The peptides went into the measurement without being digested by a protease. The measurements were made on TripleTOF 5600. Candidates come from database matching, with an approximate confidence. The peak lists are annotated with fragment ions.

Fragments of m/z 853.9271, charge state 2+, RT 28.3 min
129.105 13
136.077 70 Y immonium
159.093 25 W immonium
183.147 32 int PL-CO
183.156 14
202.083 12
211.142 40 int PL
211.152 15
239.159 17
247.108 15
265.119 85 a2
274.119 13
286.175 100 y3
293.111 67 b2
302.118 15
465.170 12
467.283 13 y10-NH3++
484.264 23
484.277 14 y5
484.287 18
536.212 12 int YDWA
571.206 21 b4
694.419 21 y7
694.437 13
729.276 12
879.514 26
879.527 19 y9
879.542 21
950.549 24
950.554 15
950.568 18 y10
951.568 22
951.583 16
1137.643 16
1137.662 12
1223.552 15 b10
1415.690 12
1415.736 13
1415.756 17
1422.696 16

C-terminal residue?
G, that is, glycine.

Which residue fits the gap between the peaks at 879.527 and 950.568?
A gap of 71.041 fits alanine (A), residue mass 71.037.

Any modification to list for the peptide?
Modifications to report: none.

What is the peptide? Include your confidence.
YEYDWAGKPLPTPIG, probability 0.99

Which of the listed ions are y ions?
y3, y5, y7, y9 and y10.

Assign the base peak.
The peak at m/z 286.175 belongs to y3, i.e. the last 3 residues (PIG), charge 1+.

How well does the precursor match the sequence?
Error +2.6 ppm vs. calculated m/z 853.9249.